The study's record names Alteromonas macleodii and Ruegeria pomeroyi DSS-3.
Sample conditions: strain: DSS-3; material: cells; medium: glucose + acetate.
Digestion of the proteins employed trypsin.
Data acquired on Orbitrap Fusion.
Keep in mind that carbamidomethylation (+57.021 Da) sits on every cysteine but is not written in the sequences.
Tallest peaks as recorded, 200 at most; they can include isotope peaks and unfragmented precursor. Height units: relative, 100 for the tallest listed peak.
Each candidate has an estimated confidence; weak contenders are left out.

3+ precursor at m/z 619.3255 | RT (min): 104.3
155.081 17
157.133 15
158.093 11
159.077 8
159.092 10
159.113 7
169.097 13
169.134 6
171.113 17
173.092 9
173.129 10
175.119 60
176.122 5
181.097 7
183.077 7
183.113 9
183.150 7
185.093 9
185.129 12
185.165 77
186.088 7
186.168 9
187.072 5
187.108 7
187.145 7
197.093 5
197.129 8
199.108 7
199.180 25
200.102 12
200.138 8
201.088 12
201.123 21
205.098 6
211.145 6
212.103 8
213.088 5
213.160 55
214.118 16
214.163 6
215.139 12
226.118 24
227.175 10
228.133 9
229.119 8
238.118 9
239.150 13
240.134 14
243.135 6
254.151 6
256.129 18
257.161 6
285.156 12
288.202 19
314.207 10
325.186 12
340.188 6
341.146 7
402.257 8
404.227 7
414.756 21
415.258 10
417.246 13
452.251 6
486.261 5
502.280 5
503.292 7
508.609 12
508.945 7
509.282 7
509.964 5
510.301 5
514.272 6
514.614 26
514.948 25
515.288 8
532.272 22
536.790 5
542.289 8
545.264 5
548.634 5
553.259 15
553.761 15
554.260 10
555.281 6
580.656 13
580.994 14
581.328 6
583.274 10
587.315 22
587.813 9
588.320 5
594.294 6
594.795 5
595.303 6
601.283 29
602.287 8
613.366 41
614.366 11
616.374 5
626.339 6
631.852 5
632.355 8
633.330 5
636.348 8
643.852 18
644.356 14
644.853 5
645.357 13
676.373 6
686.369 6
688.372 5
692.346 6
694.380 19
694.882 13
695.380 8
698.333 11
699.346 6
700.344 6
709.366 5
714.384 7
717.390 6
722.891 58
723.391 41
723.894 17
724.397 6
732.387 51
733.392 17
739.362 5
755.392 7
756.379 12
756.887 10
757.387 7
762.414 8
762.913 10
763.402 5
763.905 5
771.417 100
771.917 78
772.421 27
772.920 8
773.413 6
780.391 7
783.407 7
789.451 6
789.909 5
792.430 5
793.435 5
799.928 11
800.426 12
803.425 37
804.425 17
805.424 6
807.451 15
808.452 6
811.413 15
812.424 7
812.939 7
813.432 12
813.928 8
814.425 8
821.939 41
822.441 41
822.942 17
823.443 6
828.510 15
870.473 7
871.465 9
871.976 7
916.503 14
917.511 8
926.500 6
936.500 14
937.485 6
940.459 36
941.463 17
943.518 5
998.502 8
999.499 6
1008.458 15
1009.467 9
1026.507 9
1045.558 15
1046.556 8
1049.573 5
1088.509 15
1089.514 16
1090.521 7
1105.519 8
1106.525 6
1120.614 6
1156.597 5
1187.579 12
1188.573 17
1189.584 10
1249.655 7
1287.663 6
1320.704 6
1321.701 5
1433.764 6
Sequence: KEDLDPIEIASIDEIR (99%)
Elemental formula: C80H134N20O30
Precursor error: -1.5 ppm
Matched intensity: 19%
Cleavages seen: 12 of 15
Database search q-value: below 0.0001
Protein's organism: Ruegeria pomeroyi
Fragment annotation: 175.119 = y1 | 732.387 = y6 | 803.425 = y7 | 940.459 = b8 | 601.283 = b5 | 532.272 = y4 | 288.202 = y2 | 941.463 = b8 M+1 | 733.392 = y6 M+1 | 804.425 = y7 M+1 | 811.413 = b7 | 1045.558 = y9 | 240.134 = b2-H2O | 916.503 = y8 | 417.246 = y3 | 800.426 = y14^2 M+1 | 698.333 = b6 | 799.928 = y14^2 | 158.093 = y1-NH3 | 583.274 = b5-H2O | 1046.556 = y9 M+1 | 917.511 = y8 M+1 | 602.287 = b5 M+1 | 714.384 = y6-H2O | 514.272 = y9-H2O^2 | 805.424 = y7 M+2 | 340.188 = internal PIE | 486.261 = b4 | 176.122 = y1 M+1